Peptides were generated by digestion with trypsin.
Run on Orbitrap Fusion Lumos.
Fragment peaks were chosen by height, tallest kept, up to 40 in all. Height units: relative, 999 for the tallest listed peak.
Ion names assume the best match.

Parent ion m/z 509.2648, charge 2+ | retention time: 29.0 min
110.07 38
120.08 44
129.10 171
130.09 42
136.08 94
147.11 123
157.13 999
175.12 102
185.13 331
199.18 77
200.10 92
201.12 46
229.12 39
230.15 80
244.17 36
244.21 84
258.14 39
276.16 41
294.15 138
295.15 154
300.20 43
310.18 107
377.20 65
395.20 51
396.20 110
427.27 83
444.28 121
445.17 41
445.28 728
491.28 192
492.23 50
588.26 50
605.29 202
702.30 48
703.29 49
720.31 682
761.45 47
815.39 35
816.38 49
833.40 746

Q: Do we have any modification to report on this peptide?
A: None to report.

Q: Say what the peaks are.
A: 129.10 = y1-H2O, 130.09 = y1-NH3, 147.11 = y1, 157.13 = a2, 185.13 = b2, 201.12 = internal-ID-CO, 229.12 = internal-ID, 258.14 = y2-H2O, 276.16 = y2, 377.20 = y3, 445.17 = internal-DNNT, 588.26 = y5-NH3, 605.29 = y5, 702.30 = y6-H2O, 703.29 = y6-NH3, 720.31 = y6, 815.39 = y7-H2O, 816.38 = y7-NH3, 833.40 = y7

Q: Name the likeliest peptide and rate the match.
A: ALIDNNTEK
Confidence: almost certain
Lower-ranked matches: -

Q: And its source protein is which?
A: von willebrand factor type a domain containing protein (EHI_049820, C4LUI1), residues 298 to 306 (shared; other genes: 3).

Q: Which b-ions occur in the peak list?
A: b2.

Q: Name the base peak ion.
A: m/z 157.13 is labelled a2, which refers to the first 2 residues (AL), charge 1+, minus CO.